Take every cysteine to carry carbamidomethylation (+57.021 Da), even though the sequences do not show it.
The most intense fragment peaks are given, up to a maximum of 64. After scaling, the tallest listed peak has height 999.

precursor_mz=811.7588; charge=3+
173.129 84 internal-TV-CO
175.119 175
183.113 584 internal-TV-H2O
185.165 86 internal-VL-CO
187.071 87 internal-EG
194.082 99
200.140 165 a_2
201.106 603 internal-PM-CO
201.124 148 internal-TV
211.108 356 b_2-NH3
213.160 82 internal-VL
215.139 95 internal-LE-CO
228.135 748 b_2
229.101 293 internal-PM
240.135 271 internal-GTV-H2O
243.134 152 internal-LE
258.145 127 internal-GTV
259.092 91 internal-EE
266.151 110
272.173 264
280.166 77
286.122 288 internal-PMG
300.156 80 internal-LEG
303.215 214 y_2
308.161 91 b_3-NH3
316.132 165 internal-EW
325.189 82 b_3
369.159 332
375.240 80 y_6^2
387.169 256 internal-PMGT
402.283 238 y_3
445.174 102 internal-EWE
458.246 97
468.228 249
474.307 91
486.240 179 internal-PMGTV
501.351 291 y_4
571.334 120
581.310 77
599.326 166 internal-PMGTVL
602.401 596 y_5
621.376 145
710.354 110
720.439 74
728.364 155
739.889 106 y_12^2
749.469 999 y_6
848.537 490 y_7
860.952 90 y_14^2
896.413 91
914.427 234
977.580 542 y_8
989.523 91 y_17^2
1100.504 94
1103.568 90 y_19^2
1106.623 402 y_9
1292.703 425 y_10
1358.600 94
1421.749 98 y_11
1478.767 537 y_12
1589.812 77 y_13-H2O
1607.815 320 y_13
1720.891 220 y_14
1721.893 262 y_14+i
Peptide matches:
  LNPMGTVLEGEWEEVFTVVRK | 0.99
Modified residues: none | Molecular formula: C110H173N27O33S | Mass error: +5.6 ppm | Share of listed intensity explained: 81% | Backbone bonds with an ion: 16 of 20 | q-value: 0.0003 | Protein: Thiamine-binding protein domain-containing protein (NITMOv2_1746, A0A0K2GB19) | Species: Nitrospira moscoviensis | Measured neutral mass: 2432.255 Da | Residues whose order the peaks leave open: L1-N2, G5-V7, R20-K21

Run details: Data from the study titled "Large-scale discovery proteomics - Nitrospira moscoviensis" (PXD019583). The biological source of the sample is Nitrospira moscoviensis. Recorded for this sample: strain: M-1; genome: NZ_CP011801.1; material: cells; medium: NOB mineral salts medium with nitrite; setting: membrane bioreactor, steady state; extract: membrane protein fraction (DDM solubilised). Digestion enzyme: trypsin. Instrument for these spectra: Q Exactive.